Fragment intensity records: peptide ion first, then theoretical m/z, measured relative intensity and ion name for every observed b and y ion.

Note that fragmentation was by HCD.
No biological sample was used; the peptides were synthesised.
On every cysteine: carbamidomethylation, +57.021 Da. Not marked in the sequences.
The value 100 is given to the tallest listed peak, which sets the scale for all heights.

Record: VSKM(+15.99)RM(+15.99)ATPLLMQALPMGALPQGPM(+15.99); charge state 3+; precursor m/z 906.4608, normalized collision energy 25
166.05 | 2 (y1)
263.11 | 52 (y2)
320.13 | 41 (y3)
448.19 | 3 (y4)
545.24 | 100 (y5)
658.32 | 6 (y6)
696.36 | 7 (b12^2)
760.39 | 7 (b13^2)
795.91 | 14 (b14^2)
852.45 | 27 (b15^2)
966.50 | 5 (b17^2)
1014.47 | 19 (y10)
1087.07 | 66 (b20^2)
1199.63 | 20 (b22^2)
1228.14 | 18 (b23^2)
1703.90 | 4 (b15)

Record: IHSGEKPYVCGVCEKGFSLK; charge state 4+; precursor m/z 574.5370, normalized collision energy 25
147.11 | 6 (y1)
251.15 | 28 (b2)
338.18 | 3 (b3)
456.73 | 2 (b8^2)
484.75 | 1 (y8^2)
506.27 | 2 (b9^2)
524.25 | 2 (b5)
548.60 | 9 (y14^3)
551.32 | 3 (y5)
562.79 | 1 (y10^2)
586.28 | 1 (b10^2)
614.79 | 2 (b11^2)
642.81 | 8 (y11^2)
652.34 | 2 (b6)
653.32 | 8 (y17^3)
664.33 | 3 (b12^2)
679.41 | 2 (y6)
682.33 | 100 (y18^3)
692.34 | 4 (y12^2)
728.02 | 5 (y19^3)
744.34 | 2 (b13^2)
749.39 | 1 (b7)
773.87 | 2 (y13^2)
808.46 | 2 (y7)
808.86 | 2 (b14^2)
822.40 | 12 (y14^2)
968.49 | 2 (y8)
1124.58 | 1 (y10)

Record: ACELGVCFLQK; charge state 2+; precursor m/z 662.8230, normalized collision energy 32
147.11 | 73 (y1)
232.08 | 69 (b2)
275.17 | 13 (y2)
361.12 | 69 (b3)
388.26 | 17 (y3)
535.32 | 18 (y4)
695.35 | 38 (y5)
851.44 | 100 (y7)
964.53 | 53 (y8)
1093.57 | 41 (y9)

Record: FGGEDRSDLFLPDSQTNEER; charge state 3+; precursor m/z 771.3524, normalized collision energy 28
175.12 | 7 (y1)
304.16 | 3 (y2)
432.68 | 2 (b8^2)
433.20 | 3 (y3)
489.22 | 9 (b9^2)
538.24 | 88 (y9^2)
547.25 | 6 (y4)
562.75 | 13 (b10^2)
594.78 | 13 (y10^2)
619.30 | 5 (b11^2)
648.29 | 11 (y5)
776.35 | 7 (y6)
863.39 | 21 (y7)
977.43 | 25 (b9)
978.41 | 25 (y8)
1075.47 | 100 (y9)
1124.50 | 47 (b10)
1188.55 | 5 (y10)
1237.58 | 42 (b11)

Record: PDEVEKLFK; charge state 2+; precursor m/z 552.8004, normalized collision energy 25
147.11 | 44 (y1)
213.09 | 100 (b2)
294.18 | 37 (y2)
342.13 | 66 (b3)
382.24 | 1 (y6^2)
406.21 | 1 (b7^2)
407.27 | 17 (y3)
441.20 | 32 (b4)
446.76 | 33 (y7^2)
479.75 | 10 (b8^2)
504.27 | 43 (y8^2)
535.36 | 30 (y4)
570.24 | 28 (b5)
664.40 | 53 (y5)
698.34 | 15 (b6)
763.47 | 50 (y6)
811.42 | 28 (b7)
892.51 | 92 (y7)
958.49 | 42 (b8)
1007.54 | 91 (y8)

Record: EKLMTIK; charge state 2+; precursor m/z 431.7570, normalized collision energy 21
147.11 | 29 (y1)
258.14 | 4 (b2)
260.20 | 10 (y2)
303.19 | 1 (y5^2)
361.24 | 33 (y3)
367.24 | 33 (y6^2)
371.23 | 7 (b3)
492.29 | 41 (y4)
502.27 | 2 (b4)
603.32 | 2 (b5)
605.37 | 100 (y5)
716.40 | 5 (b6)
733.46 | 2 (y6)

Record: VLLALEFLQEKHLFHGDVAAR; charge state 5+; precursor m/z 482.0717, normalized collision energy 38
175.12 | 61 (y1)
213.16 | 63 (b2)
317.19 | 22 (y3)
326.24 | 24 (b3)
363.19 | 59 (y7^2)
397.28 | 15 (b4)
416.26 | 54 (y4)
436.72 | 9 (y8^2)
493.26 | 13 (y9^2)
531.29 | 12 (y5)
561.79 | 41 (y10^2)
588.31 | 100 (y6)
589.98 | 16 (y15^3)
625.84 | 21 (y11^2)
633.00 | 11 (y16^3)
725.37 | 52 (y7)
754.39 | 23 (y13^2)
810.93 | 20 (y14^2)
872.44 | 62 (y8)
884.47 | 16 (y15^2)
948.99 | 10 (y16^2)
985.52 | 38 (y9)
1122.58 | 30 (y10)

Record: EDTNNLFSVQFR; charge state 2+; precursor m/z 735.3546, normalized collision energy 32
175.12 | 12 (y1)
245.08 | 10 (b2)
322.19 | 13 (y2)
346.12 | 3 (b3)
450.25 | 26 (y3)
460.17 | 2 (b4)
549.31 | 16 (y4)
574.21 | 4 (b5)
636.35 | 66 (y5)
687.29 | 3 (b6)
783.41 | 100 (y6)
834.36 | 1 (b7)
896.50 | 28 (y7)
1010.54 | 17 (y8)
1124.58 | 8 (y9)
1225.63 | 3 (y10)
1340.66 | 1 (y11)